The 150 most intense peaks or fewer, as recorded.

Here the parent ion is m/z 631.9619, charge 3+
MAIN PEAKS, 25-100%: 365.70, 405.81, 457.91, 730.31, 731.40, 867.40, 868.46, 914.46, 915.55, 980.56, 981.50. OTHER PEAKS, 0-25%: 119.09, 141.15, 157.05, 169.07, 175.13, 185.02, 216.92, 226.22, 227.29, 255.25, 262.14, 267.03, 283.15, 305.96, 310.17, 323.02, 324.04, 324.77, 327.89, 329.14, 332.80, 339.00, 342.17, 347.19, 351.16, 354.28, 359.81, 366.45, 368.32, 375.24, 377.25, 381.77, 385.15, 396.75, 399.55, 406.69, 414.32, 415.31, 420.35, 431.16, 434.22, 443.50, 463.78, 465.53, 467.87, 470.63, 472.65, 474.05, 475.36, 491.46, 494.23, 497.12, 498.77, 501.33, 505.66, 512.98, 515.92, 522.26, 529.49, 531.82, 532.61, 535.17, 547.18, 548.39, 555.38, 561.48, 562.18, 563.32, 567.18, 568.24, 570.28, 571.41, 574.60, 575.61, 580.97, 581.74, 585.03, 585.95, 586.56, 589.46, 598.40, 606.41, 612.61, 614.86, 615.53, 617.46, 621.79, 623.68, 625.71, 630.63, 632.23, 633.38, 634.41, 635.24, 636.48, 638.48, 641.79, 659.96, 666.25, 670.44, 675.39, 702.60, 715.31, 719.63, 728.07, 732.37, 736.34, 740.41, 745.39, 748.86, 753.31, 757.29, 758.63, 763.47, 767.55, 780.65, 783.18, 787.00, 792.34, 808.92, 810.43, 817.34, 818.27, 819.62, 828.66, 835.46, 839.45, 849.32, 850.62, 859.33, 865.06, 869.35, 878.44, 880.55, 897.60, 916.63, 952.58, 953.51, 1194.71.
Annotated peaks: y1-H2O = 157.05, y1 = 175.13, y6 2+ = 365.70, b7 2+ = 377.25, b8 2+ = 405.81, b9 2+ = 434.22, y8 2+ = 457.91, b5-H2O = 567.18, b5-H2O M+1 = 568.24, b5 = 585.03, b5 M+1 = 585.95, y6 = 730.31, y6 M+1 = 731.40, b7 = 753.31, b8-H2O = 792.34, b8 = 810.43, y7 = 817.34, y7 M+1 = 818.27, b9 = 867.40, y8 = 914.46, y8 M+1 = 915.55, b10 = 980.56
Rank 1: HDAC[Carbamidomethyl]TPAGGLPSPAC[Carbamidomethyl]NLR (0.99)
Mods: carbamidomethylation on C4 and carbamidomethylation on C15
Molecular formula: C77H124N26O26S2
Calculated monoisotopic mass: 1892.8622 Da
Error: +0.9 ppm
Intensity explained: 44%
Precursor neutral mass: 1892.864 Da
Residues the ladder does not order: H1-T5, P6-A7, P13-L17

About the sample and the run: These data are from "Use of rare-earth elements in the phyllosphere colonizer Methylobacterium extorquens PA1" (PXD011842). The biological source of the sample is Methylorubrum extorquens PA1. Conditions of this sample: strain: PA1; material: bacterial cells; setting: in planta (Arabidopsis thaliana phyllosphere). Cleaved with trypsin. Tandem mass spectra were obtained on Orbitrap Fusion by means of HCD fragmentation. Low-resolution MS/MS; allow 0.5 m/z on fragment masses.